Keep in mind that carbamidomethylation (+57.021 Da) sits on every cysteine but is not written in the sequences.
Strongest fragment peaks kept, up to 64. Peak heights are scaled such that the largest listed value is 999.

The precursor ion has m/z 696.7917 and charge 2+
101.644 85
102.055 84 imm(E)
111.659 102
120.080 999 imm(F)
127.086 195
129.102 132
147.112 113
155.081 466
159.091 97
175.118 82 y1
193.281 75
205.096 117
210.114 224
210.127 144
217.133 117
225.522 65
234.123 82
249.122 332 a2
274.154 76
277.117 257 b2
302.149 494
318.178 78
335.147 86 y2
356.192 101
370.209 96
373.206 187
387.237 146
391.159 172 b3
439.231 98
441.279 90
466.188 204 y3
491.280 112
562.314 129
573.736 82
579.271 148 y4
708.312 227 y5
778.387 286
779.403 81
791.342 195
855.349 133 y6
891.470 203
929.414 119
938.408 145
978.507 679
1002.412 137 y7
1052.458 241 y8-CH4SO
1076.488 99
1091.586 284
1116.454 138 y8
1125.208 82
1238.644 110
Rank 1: FENFM[+15.9949]ELMCR 0.99
Error: +1.2 ppm
Explained intensity: 35%
Measured neutral mass: 1391.569 Da
Probably mixed in: GPFLSLSEASSGLK, charge 2, m/z 696.87; its peaks: y1 147.112, b2 155.081, b3 302.149, y5 491.280, y6 562.314, y8 778.387, y9 891.470, y10 978.507, y11 1091.586

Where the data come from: Species: Actinia fragacea. The digesting enzyme was trypsin. Acquired on Q Exactive HF.